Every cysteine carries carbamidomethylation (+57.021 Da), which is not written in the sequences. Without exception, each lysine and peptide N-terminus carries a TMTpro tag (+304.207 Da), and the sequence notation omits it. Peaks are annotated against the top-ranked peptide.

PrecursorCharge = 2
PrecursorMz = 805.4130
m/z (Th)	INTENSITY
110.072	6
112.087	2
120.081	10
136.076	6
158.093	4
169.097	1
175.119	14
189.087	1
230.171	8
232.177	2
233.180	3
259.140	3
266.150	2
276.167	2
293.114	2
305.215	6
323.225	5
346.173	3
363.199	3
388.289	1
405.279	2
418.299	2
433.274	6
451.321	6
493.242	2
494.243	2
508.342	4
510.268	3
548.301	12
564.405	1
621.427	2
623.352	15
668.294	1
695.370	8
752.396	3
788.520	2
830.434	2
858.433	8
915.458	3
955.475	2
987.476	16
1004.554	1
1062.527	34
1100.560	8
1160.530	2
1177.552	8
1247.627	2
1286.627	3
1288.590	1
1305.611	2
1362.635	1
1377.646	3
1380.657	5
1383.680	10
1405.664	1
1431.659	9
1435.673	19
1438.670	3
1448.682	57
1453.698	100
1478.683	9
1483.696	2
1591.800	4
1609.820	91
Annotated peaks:
m/z 175.119: y1
m/z 276.167: y2
m/z 363.199: y3
m/z 510.268: y4
m/z 623.352: y5
m/z 752.396: y6
m/z 915.458: y7
m/z 1062.527: y8
m/z 1177.552: y9
m/z 433.274: b1
m/z 548.301: b2
m/z 695.370: b3
m/z 858.433: b4
m/z 987.476: b5
m/z 1100.560: b6
m/z 1247.627: b7
m/z 158.093: y1-NH3
m/z 259.140: y2-NH3
m/z 346.173: y3-NH3
m/z 493.242: y4-NH3
m/z 1160.530: y9-NH3
m/z 405.279: a1
m/z 830.434: a4
m/z 1609.820: prec
m/z 112.087: Imm-R-NH3
m/z 120.081: Imm-F
m/z 136.076: Imm-Y
m/z 305.215: whole tag
Top candidate: QDFYELFSTR
Posterior probability: 0.99
Competing matches: none close
Chemical formula: C68[13C]7H109N15[15N]2O22
Precursor error: +0.4 ppm
Matched intensity: 49%
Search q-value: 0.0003
Protein: Transforming growth factor beta-1-induced transcript 1 protein (TGFB1I1, A0A9F5MWV2)
Location: 390-399
Residues whose order the peaks leave open: none

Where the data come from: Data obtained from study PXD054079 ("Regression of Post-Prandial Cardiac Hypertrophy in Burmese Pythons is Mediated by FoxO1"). Material from Python bivittatus was analysed. Sample details: material: heart ventricle tissue; mixed: pooled feeding timepoints (TMT multiplex). Protease: trypsin. The instrument was Q Exactive HF-X. Multiply charged fragments may be listed at their singly charged m/z, since the data were charge-deconvoluted.